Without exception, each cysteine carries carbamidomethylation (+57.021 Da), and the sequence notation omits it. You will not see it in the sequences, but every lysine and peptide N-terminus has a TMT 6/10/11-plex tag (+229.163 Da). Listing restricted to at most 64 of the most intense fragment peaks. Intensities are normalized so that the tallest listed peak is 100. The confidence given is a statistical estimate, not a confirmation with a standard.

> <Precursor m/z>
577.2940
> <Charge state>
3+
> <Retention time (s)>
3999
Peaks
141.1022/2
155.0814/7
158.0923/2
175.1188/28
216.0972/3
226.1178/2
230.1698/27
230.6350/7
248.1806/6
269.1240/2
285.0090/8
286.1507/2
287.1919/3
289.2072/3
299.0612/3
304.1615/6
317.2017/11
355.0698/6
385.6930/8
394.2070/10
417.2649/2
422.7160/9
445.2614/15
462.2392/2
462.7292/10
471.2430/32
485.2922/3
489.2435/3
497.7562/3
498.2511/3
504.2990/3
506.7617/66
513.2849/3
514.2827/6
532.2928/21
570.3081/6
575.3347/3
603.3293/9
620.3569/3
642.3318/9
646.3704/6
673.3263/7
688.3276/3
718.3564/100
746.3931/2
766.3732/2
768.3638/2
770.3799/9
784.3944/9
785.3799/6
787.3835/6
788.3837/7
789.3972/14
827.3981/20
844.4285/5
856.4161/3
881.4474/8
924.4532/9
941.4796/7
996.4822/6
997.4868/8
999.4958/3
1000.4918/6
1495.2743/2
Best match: SQSADAPGPTERER
Confidence in the match: 99%
Alternatives: none
Modifications: only the fixed ones | Molecular formula: C67[13C]4H117N22[15N]O27 | Precursor error: +0.5 ppm | Backbone bonds with an ion: 11 of 13 | Source protein: Homer protein homolog 3 (HOMER3, Q9NSC5) | Taxon: Homo sapiens | Measured neutral mass: 1728.860 Da
What each peak is: 155.0814 = int PG | 158.0923 = y1-17 | 175.1188 = y1 | 216.0972 = int QS | 226.1178 = int APG | 230.1698 = whole tag | 230.6350 = y3^2 | 286.1507 = y2-18 | 289.2072 = a1 | 304.1615 = y2 | 317.2017 = b1 | 385.6930 = y6-17^2 | 394.2070 = y6^2 | 417.2649 = a2 | 422.7160 = y7^2 | 445.2614 = b2 | 462.2392 = y8-18^2 | 462.7292 = y8-17^2 | 471.2430 = y8^2 | 497.7562 = y9-18^2 | 498.2511 = y9-17^2 | 504.2990 = a3 | 506.7617 = y9^2 | 514.2827 = b3-18 | 532.2928 = b3 | 575.3347 = a4 | 603.3293 = b4 | 673.3263 = y5-17 | 718.3564 = b5 | 770.3799 = y6-17 | 789.3972 = b6 | 827.3981 = y7-17 | 844.4285 = y7 | 924.4532 = y8-17 | 941.4796 = y8

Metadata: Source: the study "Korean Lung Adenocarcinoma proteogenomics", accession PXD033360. Sample organism: Homo sapiens. Recorded for this sample: material: lung tissue; clinical group: never-smoker lung adenocarcinoma without EGFR or ALK alteration; extract: tryptic peptides, high-pH reversed-phase fraction, global proteome; fraction: 1. The digesting enzyme was trypsin. Fragment spectra were generated by HCD and measured on Q Exactive.